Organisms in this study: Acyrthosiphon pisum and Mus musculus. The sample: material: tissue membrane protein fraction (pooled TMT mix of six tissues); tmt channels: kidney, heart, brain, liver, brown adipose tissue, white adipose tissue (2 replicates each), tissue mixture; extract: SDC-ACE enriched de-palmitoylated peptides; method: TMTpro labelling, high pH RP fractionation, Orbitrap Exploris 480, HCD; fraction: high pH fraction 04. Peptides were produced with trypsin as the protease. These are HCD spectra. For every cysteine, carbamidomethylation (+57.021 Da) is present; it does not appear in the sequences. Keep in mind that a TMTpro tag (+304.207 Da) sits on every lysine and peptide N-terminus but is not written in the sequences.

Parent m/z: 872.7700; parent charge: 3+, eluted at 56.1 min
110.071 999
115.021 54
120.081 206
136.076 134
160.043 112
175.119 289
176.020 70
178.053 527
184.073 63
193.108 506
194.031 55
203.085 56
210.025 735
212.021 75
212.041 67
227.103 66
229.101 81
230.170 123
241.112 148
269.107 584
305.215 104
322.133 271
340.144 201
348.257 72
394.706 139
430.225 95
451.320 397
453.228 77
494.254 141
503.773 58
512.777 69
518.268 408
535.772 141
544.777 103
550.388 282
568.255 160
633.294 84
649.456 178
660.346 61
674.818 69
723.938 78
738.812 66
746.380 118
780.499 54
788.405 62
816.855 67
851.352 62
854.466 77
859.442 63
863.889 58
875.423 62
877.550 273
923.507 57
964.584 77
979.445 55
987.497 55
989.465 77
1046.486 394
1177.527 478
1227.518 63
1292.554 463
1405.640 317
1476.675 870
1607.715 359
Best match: AM[Oxidation]HQAQTMEGCSSPMVVK
Chance of being right: 0.99
Molecular formula: C96[13C]14H184N26[15N]4O34S4
Share of listed intensity explained: 28%
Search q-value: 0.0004
Protein: CUGBP Elav-like family member 1 (Celf1, P28659)
Residues: 167-184
Observed mass: 2615.288 Da
Marked peaks:
110.07	Imm-H
451.32	y1
550.39	y2
877.55	y5
649.46	y3
494.25	b6^2
535.77	b7-H2O^2
394.71	b4^2
305.22	whole tag
544.78	b7^2
430.23	b5^2
964.58	y6
348.26	a1
674.82	b9^2
859.44	b5
788.41	b4
660.35	b3
923.51	b6-CH4SO
987.50	b6
780.50	y4